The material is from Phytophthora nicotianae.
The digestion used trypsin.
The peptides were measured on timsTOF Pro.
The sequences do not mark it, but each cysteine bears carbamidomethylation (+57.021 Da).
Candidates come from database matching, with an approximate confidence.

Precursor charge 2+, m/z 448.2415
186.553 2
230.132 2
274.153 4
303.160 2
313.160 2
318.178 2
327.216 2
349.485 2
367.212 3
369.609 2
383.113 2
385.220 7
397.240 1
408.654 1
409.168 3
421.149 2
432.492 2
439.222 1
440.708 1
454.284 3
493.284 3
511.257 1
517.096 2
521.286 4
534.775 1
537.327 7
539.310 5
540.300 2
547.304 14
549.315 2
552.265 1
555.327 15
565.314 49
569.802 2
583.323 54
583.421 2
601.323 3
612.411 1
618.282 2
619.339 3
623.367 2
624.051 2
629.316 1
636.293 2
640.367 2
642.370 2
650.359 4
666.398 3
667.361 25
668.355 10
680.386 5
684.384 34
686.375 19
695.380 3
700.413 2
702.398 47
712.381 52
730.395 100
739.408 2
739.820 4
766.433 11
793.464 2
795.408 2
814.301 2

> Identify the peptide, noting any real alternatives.
EVRPTFF
Assignment confidence: 99%

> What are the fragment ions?
| m/z | ion |
|---|---|
| 313.160 | y2 |
| 367.212 | b3-H2O |
| 385.220 | b3 |
| 454.284 | int(VRPT) |
| 511.257 | y4 |
| 555.327 | a5 |
| 565.314 | b5-H2O |
| 583.323 | b5 |
| 667.361 | y5 |
| 702.398 | a6 |
| 712.381 | b6-H2O |
| 730.395 | b6 |
| 766.433 | y6 |

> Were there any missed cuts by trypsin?
No.